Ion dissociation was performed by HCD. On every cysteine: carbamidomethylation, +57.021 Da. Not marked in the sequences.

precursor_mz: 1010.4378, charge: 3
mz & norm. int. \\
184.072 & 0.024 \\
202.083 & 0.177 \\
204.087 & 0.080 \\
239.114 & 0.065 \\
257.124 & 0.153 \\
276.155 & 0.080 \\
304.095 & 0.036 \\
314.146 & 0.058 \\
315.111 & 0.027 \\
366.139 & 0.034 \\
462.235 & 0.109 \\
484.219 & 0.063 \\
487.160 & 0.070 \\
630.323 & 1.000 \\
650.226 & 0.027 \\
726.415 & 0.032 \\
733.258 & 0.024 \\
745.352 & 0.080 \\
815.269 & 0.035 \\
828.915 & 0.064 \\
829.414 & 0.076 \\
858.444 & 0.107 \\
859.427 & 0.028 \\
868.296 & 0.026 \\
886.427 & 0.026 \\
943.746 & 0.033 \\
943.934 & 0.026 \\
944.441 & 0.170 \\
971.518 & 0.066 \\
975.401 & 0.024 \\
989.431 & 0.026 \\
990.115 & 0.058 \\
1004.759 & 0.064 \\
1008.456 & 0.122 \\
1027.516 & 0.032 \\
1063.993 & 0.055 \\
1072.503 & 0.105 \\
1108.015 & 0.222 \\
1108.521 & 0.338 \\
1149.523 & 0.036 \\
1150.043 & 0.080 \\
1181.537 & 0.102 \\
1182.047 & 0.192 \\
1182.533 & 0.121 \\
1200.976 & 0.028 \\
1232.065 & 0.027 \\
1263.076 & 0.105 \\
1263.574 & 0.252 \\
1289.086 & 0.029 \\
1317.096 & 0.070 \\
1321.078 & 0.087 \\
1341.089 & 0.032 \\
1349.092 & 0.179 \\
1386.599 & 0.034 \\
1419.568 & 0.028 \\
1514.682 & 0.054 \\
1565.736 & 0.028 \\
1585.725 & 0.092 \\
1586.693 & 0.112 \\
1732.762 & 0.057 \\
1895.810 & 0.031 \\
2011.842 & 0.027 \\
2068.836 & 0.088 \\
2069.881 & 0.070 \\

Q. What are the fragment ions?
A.
m/z 276.155: y(2)+
m/z 462.235: y(3)+
m/z 630.323: y(5)+
m/z 745.352: y(6)+
m/z 858.444: y(7)+
m/z 971.518: y(8)+
m/z 828.915: y(13)++
m/z 886.427: y(14)++
m/z 1008.456: y(16)++
m/z 1072.503: y(17)++
m/z 1108.015: y(18)++
m/z 1181.537: y(19)++
m/z 1263.076: y(20)++
m/z 1349.092: y(22)++
m/z 202.083: b(3)+
m/z 815.269: b(8)+
m/z 1063.993: y(17)-NH3++
m/z 1317.096: y(22)-CH4SO++
m/z 184.072: b(3)-H2O+
m/z 315.111: b(4)-H2O+
m/z 487.160: b(6)-H2O+
m/z 650.226: b(7)-H2O+
m/z 868.296: b(9)-H2O+
m/z 1004.759: parent-NH3+++
m/z 304.095: int. MGD
m/z 484.219: int. PAWE
m/z 829.414: y(13)++ iso1
m/z 1108.521: y(18)++ iso1
m/z 1182.047: y(19)++ iso1
m/z 1263.574: y(20)++ iso1

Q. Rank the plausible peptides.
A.
#1 GGSMGDYM[Oxidation]AQEDDWDRDLLLDPAWEK: confident, 99%

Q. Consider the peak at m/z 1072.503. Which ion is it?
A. Identity of m/z 1072.503: y(17)++ - the last 17 residues (QEDDWDRDLLLDPAWEK), charge 2+.

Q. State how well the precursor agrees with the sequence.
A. With a calculated m/z of 1010.4358, the error comes to +2.0 ppm.

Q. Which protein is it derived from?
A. Alpha-actinin-4 (ACTN4, O43707), residues 25 to 50.